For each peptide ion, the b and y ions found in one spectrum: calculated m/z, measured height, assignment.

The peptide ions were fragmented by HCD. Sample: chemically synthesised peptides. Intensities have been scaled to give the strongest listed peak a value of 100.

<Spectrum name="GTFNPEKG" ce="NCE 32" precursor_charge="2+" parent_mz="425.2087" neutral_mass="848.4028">
<masses>159.076 204.134 333.177 430.230 544.273 646.283 691.341</masses>
<heights>16 53 12 100 26 2 19</heights>
<label>"b2" "y2" "y3" "y4" "y5" "b6" "y6"</label>
</Spectrum>

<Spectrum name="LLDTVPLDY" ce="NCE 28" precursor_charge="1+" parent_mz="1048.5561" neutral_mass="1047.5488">
<masses>227.175 297.108 342.202 410.192 443.250 507.245 542.318 606.313</masses>
<heights>4 5 7 3 12 100 8 4</heights>
<label>"b2" "y2" "b3" "y3" "b4" "y4" "b5" "y5"</label>
</Spectrum>

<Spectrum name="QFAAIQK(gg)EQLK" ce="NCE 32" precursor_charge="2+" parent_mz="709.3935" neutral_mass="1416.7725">
<masses>147.113 260.197 276.134 347.171 388.255 418.208 444.251 500.793 517.298 531.293 536.311 571.830 645.364 759.436 887.495 1000.579 1071.616 1142.653 1158.590 1289.721</masses>
<heights>28 22 39 43 17 20 7 12 35 8 3 6 13 74 100 77 65 86 3 8</heights>
<label>"y1" "y2" "b2" "b3" "y3" "b4" "y6^2" "y7^2" "y4" "b5" "y8^2" "y9^2" "y10^2" "y5" "y6" "y7" "y8" "y9" "b9" "y10"</label>
</Spectrum>

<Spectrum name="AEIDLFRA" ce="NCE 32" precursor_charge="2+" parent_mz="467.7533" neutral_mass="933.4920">
<masses>201.087 246.156 393.224 506.309 621.336 734.420 845.452 863.462</masses>
<heights>53 6 23 57 100 96 4 5</heights>
<label>"b2" "y2" "y3" "y4" "y5" "y6" "b7" "y7"</label>
</Spectrum>

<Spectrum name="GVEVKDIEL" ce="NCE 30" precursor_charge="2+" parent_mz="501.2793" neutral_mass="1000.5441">
<masses>132.102 157.097 261.145 286.140 385.208 513.303 617.350 628.330 716.419 741.414 845.461 870.457</masses>
<heights>100 63 5 24 14 4 28 19 27 26 43 29</heights>
<label>"y1" "b2" "y2" "b3" "b4" "b5" "y5" "b6" "y6" "b7" "y7" "b8"</label>
</Spectrum>

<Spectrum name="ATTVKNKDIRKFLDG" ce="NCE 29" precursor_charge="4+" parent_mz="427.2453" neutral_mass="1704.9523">
<masses>173.092 191.066 304.150 424.753 429.738 445.258 478.281 482.267 505.972 511.963 544.314 545.646 546.314 603.336 667.383 716.917 848.499 963.526</masses>
<heights>10 9 1 100 4 3 7 2 3 30 2 27 11 10 24 8 1 1</heights>
<label>"b2" "y2" "y3" "y7^2" "b8^2" "y11^3" "y12^3" "y8^2" "b13^3" "y13^3" "b14^3" "y14^3" "y9^2" "y10^2" "y11^2" "y12^2" "y7" "y8"</label>
</Spectrum>

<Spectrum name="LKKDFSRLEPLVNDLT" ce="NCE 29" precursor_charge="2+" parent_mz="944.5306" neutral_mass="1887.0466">
<masses>120.066 233.150 242.186 370.281 462.219 485.308 559.322 607.848 664.390 713.924 770.946 771.425 823.941 828.459 875.510 885.001 988.594 1117.636 1214.689 1256.684 1327.773 1403.753 1426.842 1518.780 1540.885 1646.875 1655.911</masses>
<heights>2 5 10 3 3 8 6 8 19 40 19 29 7 100 5 72 5 55 3 5 11 7 19 12 3 7 4</heights>
<label>"y1" "y2" "b2" "b3" "y4" "b4" "b9^2" "b10^2" "b11^2" "b12^2" "b13^2" "y7" "y14^2" "b14^2" "b7" "b15^2" "b8" "b9" "b10" "y11" "b11" "y12" "b12" "y13" "b13" "y14" "b14"</label>
</Spectrum>